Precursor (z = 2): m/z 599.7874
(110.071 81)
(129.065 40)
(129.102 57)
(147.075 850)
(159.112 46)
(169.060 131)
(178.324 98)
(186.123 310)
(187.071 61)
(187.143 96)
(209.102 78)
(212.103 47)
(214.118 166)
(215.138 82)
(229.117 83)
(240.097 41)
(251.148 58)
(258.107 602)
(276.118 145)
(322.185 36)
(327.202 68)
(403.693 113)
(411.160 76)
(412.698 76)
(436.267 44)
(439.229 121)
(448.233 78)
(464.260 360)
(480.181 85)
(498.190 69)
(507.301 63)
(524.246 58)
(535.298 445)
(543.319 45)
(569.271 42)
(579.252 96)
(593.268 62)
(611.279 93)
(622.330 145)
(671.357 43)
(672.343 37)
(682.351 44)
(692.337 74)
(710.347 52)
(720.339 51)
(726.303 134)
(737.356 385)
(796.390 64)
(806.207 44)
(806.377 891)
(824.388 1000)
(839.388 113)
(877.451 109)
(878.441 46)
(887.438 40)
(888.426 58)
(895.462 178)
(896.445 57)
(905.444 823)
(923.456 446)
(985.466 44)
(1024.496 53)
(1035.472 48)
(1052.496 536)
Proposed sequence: NVIHASDSVEGA
Estimated confidence: very high, 99%
Formula: C49H79N15O20
Error: -1.9 ppm
Share of listed intensity explained: 80%
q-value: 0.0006
Protein: Nucleoside diphosphate kinase, mitochondrial (NME4, O00746)
Position in protein: 148-159
Specificity: one end was not made by the enzyme
Order taken from the database: N1-V2, G11-A12
Fragment ions: {"110.071": "immonium H", "129.065": "y2-H2O", "147.075": "y2", "169.060": "internal EG-H2O", "186.123": "a2", "187.071": "internal EG", "209.102": "internal HA", "214.118": "b2", "229.117": "internal VE", "251.148": "internal IH", "258.107": "y3-H2O", "276.118": "y3", "322.185": "internal IHA", "327.202": "b3", "403.693": "b8-H2O++", "411.160": "internal HASD", "412.698": "b8++", "436.267": "a4", "464.260": "b4", "507.301": "a5", "535.298": "b5", "622.330": "b6", "737.356": "b7", "796.390": "a8", "806.377": "b8-H2O", "824.388": "b8", "895.462": "a9", "905.444": "b9-H2O", "923.456": "b9", "985.466": "y10", "1024.496": "a10", "1035.472": "b10-NH3", "1052.496": "b10"}

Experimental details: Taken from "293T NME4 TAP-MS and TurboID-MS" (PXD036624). The sample derives from Homo sapiens. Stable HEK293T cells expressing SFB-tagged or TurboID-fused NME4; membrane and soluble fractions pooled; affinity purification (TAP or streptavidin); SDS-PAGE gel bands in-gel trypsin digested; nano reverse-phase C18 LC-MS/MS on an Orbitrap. Experimental condition: strain: HEK293T; material: cells; treatment: bait: NME4. The proteins had been digested by trypsin. The instrument was Q Exactive HF, and the fragmentation method was HCD.